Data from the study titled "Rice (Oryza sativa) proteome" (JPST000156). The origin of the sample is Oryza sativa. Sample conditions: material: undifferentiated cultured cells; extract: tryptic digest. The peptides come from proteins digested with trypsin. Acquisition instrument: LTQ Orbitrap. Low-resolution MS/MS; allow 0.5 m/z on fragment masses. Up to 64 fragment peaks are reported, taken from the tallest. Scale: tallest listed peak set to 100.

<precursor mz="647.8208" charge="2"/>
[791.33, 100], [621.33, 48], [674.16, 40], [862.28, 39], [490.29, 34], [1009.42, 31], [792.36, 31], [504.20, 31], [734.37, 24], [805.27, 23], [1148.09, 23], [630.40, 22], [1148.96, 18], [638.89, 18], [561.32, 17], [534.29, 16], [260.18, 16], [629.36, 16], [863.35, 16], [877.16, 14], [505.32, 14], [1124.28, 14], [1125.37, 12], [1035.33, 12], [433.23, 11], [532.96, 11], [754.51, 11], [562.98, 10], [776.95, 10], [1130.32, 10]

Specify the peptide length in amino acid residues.
Length: 12 residues.

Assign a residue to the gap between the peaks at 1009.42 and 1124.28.
The observed gap, 114.86, agrees with the residue mass of aspartate (D), 115.03.

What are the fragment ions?
260.18 y2+; 490.29 y4+; 621.33 y5+; 734.37 y6+; 791.33 y7+; 862.28 y8+; 1009.42 y9+; 1124.28 y10+; 562.98 y10++; 433.23 b4+; 504.20 b5+; 561.32 b6+; 674.16 b7+; 805.27 b8+; 1035.33 b10+; 1130.32 b11-H2O+; 638.89 p-H2O++; 505.32 b5+ isotope; 792.36 y7+ isotope; 863.35 y8+ isotope

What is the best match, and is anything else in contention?
1. GLDFAGLMDDIK (99%)

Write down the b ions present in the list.
b4, b5, b6, b7, b8 and b10.